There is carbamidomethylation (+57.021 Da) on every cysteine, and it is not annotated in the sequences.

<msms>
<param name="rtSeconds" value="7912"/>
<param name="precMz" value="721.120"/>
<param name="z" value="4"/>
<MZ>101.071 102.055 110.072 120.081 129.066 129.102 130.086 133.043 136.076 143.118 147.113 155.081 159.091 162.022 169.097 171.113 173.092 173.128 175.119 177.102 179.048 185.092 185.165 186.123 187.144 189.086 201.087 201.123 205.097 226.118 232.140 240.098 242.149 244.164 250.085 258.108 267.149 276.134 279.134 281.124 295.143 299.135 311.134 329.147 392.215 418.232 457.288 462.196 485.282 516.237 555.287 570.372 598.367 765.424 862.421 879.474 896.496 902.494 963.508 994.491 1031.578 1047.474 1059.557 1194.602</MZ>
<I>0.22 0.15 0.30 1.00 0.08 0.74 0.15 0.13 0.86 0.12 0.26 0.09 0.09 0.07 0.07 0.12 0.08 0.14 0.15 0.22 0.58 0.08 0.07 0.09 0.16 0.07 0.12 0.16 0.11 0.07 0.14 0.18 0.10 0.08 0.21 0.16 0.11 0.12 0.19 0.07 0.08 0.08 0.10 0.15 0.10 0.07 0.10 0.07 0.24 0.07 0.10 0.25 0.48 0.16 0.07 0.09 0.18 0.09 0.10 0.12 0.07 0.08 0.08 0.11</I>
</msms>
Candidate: GRTGLIPSNYVAEQAESIDNPLHEAAK via the M+1 peak (0.90)
Modified residues: none; Elemental formula: C124H198N36O43; Share of listed intensity explained: 48%; Bonds covered: 11 of 26; Protein: Osteoclast-stimulating factor 1 (OSTF1, Q92882); Order not fixed by the main ion series: G1-L5, P7-N9, V11-E16, S17-I18, P21-L22, E24-A26
Peak assignments:
- 101.071: immonium Q
- 102.055: immonium E
- 110.072: immonium H
- 129.102: y(1)-H2O
- 130.086: y(1)-NH3
- 136.076: immonium Y
- 147.113: y(1)
- 201.123: y(2)-NH3
- 281.124: PSN-H2O internal
- 299.135: PSN internal
- 311.134: AEQ-H2O internal
- 329.147: AEQ internal
- 418.232: y(4)
- 457.288: a(5)
- 462.196: PSNY internal
- 485.282: b(5)
- 555.287: y(5)
- 570.372: a(6)
- 598.367: b(6)
- 765.424: y(7)
- 879.474: y(8)
- 896.496: b(9)
- 994.491: y(9)
- 1059.557: b(10)
- 1194.602: y(11)

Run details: The specimen is from Homo sapiens. The sample: material: peripheral blood mononuclear cells; treatment: inflammatory stimulation; extract: cytoplasmic protein fraction; method: Q Exactive, shotgun LC-MS/MS. The enzyme used for digestion was trypsin. Fragmentation: HCD.